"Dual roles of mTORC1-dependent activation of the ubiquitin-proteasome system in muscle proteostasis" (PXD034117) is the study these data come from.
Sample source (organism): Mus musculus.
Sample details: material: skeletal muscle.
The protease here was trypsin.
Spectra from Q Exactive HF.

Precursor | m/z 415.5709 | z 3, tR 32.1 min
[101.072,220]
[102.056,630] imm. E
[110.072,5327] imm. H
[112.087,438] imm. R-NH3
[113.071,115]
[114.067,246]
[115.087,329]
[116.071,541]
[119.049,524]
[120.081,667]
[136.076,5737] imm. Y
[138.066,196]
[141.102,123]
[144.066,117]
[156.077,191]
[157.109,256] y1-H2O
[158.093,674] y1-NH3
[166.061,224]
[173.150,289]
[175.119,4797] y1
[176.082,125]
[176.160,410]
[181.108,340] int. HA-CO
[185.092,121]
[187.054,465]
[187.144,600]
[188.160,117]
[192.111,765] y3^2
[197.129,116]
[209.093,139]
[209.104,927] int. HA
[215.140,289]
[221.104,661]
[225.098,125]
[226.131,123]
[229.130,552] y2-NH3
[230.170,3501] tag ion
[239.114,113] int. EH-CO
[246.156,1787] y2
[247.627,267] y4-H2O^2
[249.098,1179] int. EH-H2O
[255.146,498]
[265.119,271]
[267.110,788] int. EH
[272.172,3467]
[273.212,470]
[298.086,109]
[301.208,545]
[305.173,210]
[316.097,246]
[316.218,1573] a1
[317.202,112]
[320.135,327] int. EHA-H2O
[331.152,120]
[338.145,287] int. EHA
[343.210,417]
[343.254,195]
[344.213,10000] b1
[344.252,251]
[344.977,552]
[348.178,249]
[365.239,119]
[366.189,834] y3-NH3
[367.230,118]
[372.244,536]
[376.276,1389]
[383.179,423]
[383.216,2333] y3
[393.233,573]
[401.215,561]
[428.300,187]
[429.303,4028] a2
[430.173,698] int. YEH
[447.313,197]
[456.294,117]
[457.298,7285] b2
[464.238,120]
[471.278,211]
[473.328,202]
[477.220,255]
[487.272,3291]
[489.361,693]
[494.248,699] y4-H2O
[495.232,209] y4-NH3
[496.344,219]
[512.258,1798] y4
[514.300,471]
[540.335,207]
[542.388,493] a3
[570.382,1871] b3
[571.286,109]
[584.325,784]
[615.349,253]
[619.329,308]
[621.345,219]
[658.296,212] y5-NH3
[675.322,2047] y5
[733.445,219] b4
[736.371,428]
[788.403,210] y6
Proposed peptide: (tmt)-NLLYEHAR
Estimated confidence: 0.99
Modifications: a TMT 6/10/11-plex tag on the N-terminus | Calculated monoisotopic mass: 1243.6876 Da | Precursor mass error: +2.6 ppm | Bonds covered: 7 of 7 | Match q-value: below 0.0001 | Source protein: Serine--tRNA ligase, mitochondrial (Sars2, Q9JJL8) | Taxon: Mus musculus | Neutral mass: 1243.691 Da | Residues whose order the peaks leave open: none